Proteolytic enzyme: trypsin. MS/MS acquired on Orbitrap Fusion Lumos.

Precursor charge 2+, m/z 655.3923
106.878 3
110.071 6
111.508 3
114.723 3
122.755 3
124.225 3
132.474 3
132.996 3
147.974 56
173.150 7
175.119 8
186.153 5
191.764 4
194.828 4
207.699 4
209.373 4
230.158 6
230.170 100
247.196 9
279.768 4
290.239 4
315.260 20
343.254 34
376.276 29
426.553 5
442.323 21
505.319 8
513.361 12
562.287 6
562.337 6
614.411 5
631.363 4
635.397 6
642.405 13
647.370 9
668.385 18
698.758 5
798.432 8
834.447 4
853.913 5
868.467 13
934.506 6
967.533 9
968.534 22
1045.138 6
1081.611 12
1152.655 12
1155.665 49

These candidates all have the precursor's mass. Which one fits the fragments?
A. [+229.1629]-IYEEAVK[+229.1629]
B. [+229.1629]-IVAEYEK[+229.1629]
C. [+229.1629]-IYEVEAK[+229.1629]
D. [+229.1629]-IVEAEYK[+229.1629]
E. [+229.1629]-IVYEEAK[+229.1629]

Chosen: B ([+229.1629]-IVAEYEK[+229.1629]). The matched b and y ions number 4 for A, 10 for B, 4 for C, 8 for D and 6 for E.

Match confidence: 99%
Peak labels:
y1	376.276
y2	505.319
y3	668.385
y5	868.467
y6	967.533
b1	343.254
b2	442.323
b3	513.361
b4	642.405
b6	934.506
a1	315.260
a4	614.411
tag ion	230.170